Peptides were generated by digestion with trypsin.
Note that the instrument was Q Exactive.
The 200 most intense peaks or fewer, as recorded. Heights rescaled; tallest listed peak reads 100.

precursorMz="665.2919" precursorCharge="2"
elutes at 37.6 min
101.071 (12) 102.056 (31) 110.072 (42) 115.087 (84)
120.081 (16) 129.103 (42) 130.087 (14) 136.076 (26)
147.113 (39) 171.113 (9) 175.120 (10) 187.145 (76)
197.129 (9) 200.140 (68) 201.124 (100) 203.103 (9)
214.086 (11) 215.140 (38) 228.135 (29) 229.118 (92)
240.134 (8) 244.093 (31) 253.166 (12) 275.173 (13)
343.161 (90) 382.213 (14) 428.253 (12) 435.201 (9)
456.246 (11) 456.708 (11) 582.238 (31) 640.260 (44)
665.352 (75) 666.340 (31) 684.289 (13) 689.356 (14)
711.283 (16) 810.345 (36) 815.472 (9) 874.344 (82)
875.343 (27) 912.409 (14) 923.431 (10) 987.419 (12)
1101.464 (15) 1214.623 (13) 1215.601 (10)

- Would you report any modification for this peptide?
  Yes, the following: oxidation on M7 and carbamidomethylation on C8.

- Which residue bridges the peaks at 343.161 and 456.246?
  The distance between the peaks is 113.085, which fits the residue mass of leucine or isoleucine (L/I), 113.084.

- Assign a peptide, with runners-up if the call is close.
  VENIYEM(ox)C(cam)QK (99%)

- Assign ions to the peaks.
  a2 201.124
b2 229.118
b3 343.161
y6 874.344
int. NI-CO 200.140
y1-H2O 129.103
y1 147.113
y6-CH4SO 810.345
y4 582.238
int. EN 244.093
imm(E) 102.056
int. NI 228.135
y6 13C 875.343
imm(Y) 136.076
y5 711.283
y8 1101.464
y1-NH3 130.087
y2 275.173
y7 987.419
a4 428.253
imm(Q) 101.071
b4 456.246
y7-CH4SO 923.431
y3 435.201

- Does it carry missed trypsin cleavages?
  None present.

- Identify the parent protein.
  Glyoxalase/bleomycin resistance protein/dioxygenase (Pden_0935, A1B0K2), residues 81 to 90.

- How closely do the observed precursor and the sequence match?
  Using the theoretical m/z of 665.2943, one obtains an error of -3.6 ppm.